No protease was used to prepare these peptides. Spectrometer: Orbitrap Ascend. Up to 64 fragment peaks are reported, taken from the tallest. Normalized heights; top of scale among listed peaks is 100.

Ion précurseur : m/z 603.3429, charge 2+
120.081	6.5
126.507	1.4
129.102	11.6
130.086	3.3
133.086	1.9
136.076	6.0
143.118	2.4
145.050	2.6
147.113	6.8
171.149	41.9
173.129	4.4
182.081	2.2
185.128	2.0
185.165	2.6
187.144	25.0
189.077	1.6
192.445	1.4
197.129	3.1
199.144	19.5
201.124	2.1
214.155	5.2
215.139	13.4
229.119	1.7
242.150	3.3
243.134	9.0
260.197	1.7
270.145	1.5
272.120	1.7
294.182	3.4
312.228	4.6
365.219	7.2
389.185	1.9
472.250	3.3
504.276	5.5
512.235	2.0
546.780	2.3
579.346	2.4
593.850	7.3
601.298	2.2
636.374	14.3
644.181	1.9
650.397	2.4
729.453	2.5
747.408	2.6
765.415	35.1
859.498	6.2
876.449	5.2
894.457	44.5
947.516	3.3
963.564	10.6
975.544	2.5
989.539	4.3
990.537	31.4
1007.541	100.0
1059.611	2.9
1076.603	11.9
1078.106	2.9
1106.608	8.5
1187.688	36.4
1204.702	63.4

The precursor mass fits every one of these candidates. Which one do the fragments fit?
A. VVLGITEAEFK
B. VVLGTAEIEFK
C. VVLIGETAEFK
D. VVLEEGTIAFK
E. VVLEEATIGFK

Answer: D, VVLEEGTIAFK. Counting the matched b and y ions gives 8 for A, 8 for B, 8 for C, 12 for D and 10 for E.

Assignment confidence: 99%
Assigned peaks: 120.081 = imm F, 129.102 = y1-H2O, 130.086 = y1-NH3, 147.113 = y1, 171.149 = a2, 185.128 = int(IA), 187.144 = int(TI-CO), 197.129 = int(TI-H2O), 199.144 = b2, 215.139 = int(TI), 243.134 = int(LE), 294.182 = y2, 312.228 = b3, 365.219 = y3, 504.276 = y9 2+, 579.346 = y5, 636.374 = y6, 747.408 = y7-H2O, 765.415 = y7, 876.449 = y8-H2O, 894.457 = y8, 989.539 = y9-H2O, 1007.541 = y9, 1106.608 = y10